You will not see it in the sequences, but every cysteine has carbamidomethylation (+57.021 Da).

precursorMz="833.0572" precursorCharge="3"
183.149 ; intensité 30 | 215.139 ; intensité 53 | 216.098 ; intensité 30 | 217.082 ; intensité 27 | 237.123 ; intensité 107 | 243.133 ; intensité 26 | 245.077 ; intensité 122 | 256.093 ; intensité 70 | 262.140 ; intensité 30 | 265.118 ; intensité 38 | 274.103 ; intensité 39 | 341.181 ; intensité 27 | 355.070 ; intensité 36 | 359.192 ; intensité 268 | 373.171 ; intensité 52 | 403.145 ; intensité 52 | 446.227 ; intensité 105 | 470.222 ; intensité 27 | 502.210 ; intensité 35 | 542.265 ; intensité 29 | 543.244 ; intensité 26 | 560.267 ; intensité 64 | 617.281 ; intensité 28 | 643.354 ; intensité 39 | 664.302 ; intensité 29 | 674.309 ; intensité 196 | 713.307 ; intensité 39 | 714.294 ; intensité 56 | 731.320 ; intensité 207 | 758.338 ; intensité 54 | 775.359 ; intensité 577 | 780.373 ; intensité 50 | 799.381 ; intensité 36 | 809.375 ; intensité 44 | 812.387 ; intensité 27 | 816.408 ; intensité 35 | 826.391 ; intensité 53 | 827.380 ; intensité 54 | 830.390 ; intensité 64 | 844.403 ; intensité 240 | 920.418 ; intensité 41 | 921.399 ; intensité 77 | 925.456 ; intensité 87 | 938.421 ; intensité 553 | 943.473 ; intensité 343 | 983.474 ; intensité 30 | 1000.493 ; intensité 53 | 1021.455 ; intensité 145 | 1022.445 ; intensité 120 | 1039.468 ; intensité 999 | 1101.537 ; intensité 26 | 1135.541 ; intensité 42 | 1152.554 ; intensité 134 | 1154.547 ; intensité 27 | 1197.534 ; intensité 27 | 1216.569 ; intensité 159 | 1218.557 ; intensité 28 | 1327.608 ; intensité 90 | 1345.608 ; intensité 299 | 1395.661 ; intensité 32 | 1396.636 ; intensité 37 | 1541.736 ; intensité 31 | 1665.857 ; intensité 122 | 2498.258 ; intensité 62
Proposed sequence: LN(deam)GTTNEIVGTDEITYTNNSPDK
Confidence: 95%
Other contenders: n/a
PTMs: deamidation on N2
Chemical formula: C104H165N27O44
Monoisotopic mass: 2496.1504 Da
Matched intensity: 88%
Bonds covered: 15 of 22
Identified fragments:
y9: 1039.468
y7: 775.359
y8: 938.421
b9: 943.473
b13: 1345.608
y3: 359.192
b8: 844.403
b7: 731.320
y6: 674.309
b12: 1216.569
y9-H2O: 1021.455
y10: 1152.554
internal DE: 245.077
y9-NH3: 1022.445
internal TY-CO: 237.123
y4: 446.227
b13-H2O: 1327.608
b9-H2O: 925.456
y8-NH3: 921.399
internal N(deam)GT-H2O: 256.093
y5: 560.267
b7-NH3: 714.294
y15^2: 827.380
y7-NH3: 758.338
internal IT: 215.139
b10: 1000.493
b8-H2O: 826.391
internal GTDE: 403.145
internal VGTD: 373.171
y8-H2O: 920.418
b7-H2O: 713.307
internal N(deam)GT: 274.103
internal TY: 265.118
a8: 816.408
b15-H2O: 1541.736
internal TN: 216.098
b10-NH3: 983.474
y2: 262.140
internal TD: 217.082
y3-H2O: 341.181
b5-H2O: 470.222
internal EI: 243.133
b11: 1101.537
y5-NH3: 543.244

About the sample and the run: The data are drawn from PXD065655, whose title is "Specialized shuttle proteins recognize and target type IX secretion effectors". The sample analysed here came from Flavobacterium johnsoniae. The sample: strain: CJ1827 (streptomycin-resistant derivative of ATCC 17061); material: cell lysate; medium: Casitone Yeast Extract (CYE); extract: anti-GFP co-immunoprecipitation after DSSO cross-linking. Proteolysis was carried out with trypsin. Mass spectrometer: Q Exactive Plus. Fragments with a clear isotope pattern were recalculated as singly charged ions.